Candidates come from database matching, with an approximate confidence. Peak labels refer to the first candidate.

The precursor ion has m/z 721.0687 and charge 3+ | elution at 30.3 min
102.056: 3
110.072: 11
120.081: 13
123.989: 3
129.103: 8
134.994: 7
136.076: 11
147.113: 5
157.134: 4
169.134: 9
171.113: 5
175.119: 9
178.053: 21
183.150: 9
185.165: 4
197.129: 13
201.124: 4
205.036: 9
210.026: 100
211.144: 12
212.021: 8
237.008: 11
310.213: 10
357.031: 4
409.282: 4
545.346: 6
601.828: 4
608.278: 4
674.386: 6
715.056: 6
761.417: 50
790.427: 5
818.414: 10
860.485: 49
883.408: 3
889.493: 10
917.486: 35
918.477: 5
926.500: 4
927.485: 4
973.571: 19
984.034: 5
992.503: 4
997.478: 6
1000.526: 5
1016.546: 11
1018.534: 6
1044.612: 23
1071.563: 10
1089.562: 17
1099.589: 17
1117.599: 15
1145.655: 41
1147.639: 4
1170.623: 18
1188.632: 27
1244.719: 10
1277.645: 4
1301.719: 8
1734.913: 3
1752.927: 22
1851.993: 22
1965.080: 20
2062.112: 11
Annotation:
mz,ion
102.056,immonium E
110.072,immonium H
169.134,a2
175.119,y1
183.150,internal PL-CO
197.129,b2
201.124,internal VT
211.144,internal PL
310.213,b3
409.282,b4
545.346,y5
674.386,y6
761.417,y7
860.485,y8
889.493,a9
917.486,b9
926.500,y18²⁺
973.571,y9
1016.546,b10
1044.612,y10
1099.589,b11-H2O
1117.599,b11
1145.655,y11
1170.623,b12-H2O
1188.632,b12
1244.719,y12
1301.719,b13
1734.913,y17-H2O
1752.927,y17
1851.993,y18
1965.080,y19
Best candidate: VPLVNAEGHVTAIVSESAIVR
Est. probability: 99%
Molecular formula: C95H161N27O30 | Calculated monoisotopic mass: 2160.1903 Da | Error: -2.8 ppm | Share of listed intensity explained: 60% | Backbone bonds with an ion: 12 of 20 | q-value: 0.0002 | From protein: CBS domain containing protein (ACA1_201400, L8H3G1) | Protein positions: 160-180 | Order not fixed by the main ion series: V1-P2, N5-H9, S17-V20

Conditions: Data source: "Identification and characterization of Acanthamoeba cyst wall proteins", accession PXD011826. Sample organism: Acanthamoeba castellanii str. Neff. Experimental condition: strain: Neff; material: purified mature cyst walls. The protease used was trypsin.